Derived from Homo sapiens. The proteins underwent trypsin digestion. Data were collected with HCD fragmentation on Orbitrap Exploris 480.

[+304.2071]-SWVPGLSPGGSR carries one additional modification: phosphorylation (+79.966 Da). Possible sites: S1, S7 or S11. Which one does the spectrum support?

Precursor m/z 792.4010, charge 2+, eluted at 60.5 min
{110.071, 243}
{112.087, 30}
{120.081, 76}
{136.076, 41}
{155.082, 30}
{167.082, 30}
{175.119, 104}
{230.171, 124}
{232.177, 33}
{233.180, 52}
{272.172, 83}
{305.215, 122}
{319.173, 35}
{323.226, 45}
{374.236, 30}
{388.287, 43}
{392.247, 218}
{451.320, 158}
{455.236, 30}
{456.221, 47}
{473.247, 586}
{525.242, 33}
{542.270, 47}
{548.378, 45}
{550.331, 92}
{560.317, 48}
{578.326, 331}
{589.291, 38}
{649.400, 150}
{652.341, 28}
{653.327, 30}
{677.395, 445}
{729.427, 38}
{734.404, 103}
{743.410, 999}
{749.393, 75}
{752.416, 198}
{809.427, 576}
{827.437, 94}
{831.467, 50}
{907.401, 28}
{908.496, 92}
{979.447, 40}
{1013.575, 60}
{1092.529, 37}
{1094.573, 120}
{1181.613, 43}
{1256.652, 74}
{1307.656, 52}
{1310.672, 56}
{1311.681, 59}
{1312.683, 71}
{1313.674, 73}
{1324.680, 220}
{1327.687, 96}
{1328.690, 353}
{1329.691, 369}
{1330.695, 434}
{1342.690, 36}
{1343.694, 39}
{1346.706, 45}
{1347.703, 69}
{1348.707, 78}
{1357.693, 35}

y3 at 319.173 and y5 at 473.247 can be explained by S7 but not by S11. The fragment evidence, b1 at 392.247, b2 at 578.326 and b3 at 677.395, agrees with S7 but not with S1. Modification site S7, peptide [+304.2071]-SWVPGLS[+79.9663]PGGSR.

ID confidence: near certain
Matched peaks:
m/z 175.119: y1
m/z 319.173: y3
m/z 473.247: y5
m/z 907.401: y9
m/z 392.247: b1
m/z 578.326: b2
m/z 677.395: b3
m/z 831.467: b5
m/z 455.236: y5-H2O
m/z 456.221: y5-NH3
m/z 542.270: y6-H3PO4
m/z 809.427: y9-H3PO4
m/z 908.496: y10-H3PO4
m/z 1094.573: y11-H3PO4
m/z 560.317: b2-H2O
m/z 1013.575: b7-H3PO4
m/z 550.331: a2
m/z 649.400: a3
m/z 743.410: prec-H3PO4^2
m/z 155.082: int PG
m/z 112.087: Imm-R-NH3
m/z 305.215: cleaved tag